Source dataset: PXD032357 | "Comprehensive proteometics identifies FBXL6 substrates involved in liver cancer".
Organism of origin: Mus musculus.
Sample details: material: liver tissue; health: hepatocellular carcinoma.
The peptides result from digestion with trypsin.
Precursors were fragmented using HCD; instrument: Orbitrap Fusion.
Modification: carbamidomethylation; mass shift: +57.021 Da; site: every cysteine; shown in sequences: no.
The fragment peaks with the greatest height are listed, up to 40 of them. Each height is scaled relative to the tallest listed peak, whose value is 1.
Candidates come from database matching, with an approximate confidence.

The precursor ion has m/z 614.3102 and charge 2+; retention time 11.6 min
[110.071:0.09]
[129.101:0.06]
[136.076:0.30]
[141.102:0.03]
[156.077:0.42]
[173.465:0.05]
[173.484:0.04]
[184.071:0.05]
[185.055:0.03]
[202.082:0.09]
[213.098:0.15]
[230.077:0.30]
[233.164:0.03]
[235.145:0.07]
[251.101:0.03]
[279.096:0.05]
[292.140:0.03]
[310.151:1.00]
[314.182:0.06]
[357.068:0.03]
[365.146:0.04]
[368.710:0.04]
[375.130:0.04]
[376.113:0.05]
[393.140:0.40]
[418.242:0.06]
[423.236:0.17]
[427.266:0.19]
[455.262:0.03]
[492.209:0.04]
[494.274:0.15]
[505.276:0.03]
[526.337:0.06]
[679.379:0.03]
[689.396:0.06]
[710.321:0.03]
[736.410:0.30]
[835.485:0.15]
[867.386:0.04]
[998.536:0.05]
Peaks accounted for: y1 at 156.077; y2 at 213.098; y3 at 310.151; y4 at 423.236; y5 at 494.274; y6 at 736.410; y6^2 at 368.710; y7 at 835.485; y7^2 at 418.242; y8 at 998.536; b2 at 230.077; b3 at 393.140; b4 at 492.209; y3-18 at 292.140; b3-18 at 375.130; b3-17 at 376.113; a2 at 202.082; a3 at 365.146; int(DY-28) at 251.101; int(DY) at 279.096; int(K[GG]A) at 314.182; int(K[GG]AL) at 427.266; int(YVK[GG]) at 505.276; int(VK[GG]AL) at 526.337; Imm-H at 110.071; Imm-Y at 136.076
Peptide call: NDYVK[GG]ALPGH (confidence 99%)
Modifications: a diglycine remnant of ubiquitin on K5
Monoisotopic mass: 1226.6044 Da
Precursor mass error: +1.2 ppm
Intensity explained: 88%
Cleavages seen: 8 of 9
Observed mass: 1226.606 Da
Residues the ladder does not order: N1-D2